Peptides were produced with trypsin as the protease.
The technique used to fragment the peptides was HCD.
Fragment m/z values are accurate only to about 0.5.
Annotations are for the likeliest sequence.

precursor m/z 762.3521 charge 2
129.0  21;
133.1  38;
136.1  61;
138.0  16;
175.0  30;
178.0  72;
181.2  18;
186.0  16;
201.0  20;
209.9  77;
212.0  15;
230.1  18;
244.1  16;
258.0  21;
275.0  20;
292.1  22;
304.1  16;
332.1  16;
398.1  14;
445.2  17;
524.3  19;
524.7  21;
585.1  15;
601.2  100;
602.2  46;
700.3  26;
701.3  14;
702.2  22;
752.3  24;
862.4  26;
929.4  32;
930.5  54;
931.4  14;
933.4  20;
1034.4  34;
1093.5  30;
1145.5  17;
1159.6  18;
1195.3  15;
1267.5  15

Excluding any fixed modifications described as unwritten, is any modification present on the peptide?
No.

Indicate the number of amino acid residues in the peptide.
Length: 14 residues.

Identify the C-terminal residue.
R = arginine.

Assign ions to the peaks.
175.0 is y1 +R, 304.1 is y2 +E, 601.2 is y5 +PAE, 700.3 is y6 +V, 929.4 is y8 +TQ, 129.0 is b2 +AG, 258.0 is b3 +E, 230.1 is a3, 136.1 is immonium Y, 602.2 is y5 13C, 701.3 is y6 13C

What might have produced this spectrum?
AGESSYTQVPAEER
Estimated confidence: very strong

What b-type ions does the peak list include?
b2 and b3.

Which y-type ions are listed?
y1, y2, y5, y6 and y8.

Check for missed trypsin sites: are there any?
None were missed.

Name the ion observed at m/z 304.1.
The peak at m/z 304.1 is assigned to y2, which represents the last 2 residues (ER), charge 1+.